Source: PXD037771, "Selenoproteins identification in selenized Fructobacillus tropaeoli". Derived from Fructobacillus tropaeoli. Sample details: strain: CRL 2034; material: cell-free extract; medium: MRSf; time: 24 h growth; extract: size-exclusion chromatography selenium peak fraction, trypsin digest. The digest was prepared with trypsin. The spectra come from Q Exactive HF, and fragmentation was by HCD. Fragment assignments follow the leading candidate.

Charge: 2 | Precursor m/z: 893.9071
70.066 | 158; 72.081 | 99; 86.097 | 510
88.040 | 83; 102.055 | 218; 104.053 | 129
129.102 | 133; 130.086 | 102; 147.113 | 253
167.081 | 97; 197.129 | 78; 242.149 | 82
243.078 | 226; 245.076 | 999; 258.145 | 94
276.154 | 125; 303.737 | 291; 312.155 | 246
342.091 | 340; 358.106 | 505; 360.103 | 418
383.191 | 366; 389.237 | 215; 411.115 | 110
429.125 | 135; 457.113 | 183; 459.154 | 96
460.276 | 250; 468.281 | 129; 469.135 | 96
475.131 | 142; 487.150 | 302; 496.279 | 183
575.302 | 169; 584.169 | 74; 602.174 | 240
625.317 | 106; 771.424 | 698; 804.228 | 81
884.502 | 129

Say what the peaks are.
y1 at 147.113, y2 at 276.154, y3 at 389.237, y4 at 460.276, y5 at 575.302, y7 at 771.424, y8 at 884.502, b2 at 243.078, b3 at 358.106, b4 at 487.150, b5 at 602.174, b7 at 804.228, y1-H2O at 129.102, y1-NH3 at 130.086, y2-H2O at 258.145, b4-H2O at 469.135, b5-H2O at 584.169, a4 at 459.154, int PV at 197.129, int DE at 245.076, int PVD at 312.155, int DED-H2O at 342.091, int DED at 360.103, int PVDA at 383.191, int DEDD at 475.131, int PVDAL at 496.279, int PVDALE at 625.317, immonium P at 70.066, immonium V at 72.081, immonium L/I at 86.097, immonium D at 88.040, immonium E at 102.055, immonium M at 104.053

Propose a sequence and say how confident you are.
[-17.0265]-QMDEDDSVLPVDALEK [0.99]

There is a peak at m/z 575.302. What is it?
The identity of the m/z 575.302 peak is y5: the last 5 residues (DALEK), charge 1+.

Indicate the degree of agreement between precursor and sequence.
Theoretical m/z = 893.9062, thus error = +1.0 ppm.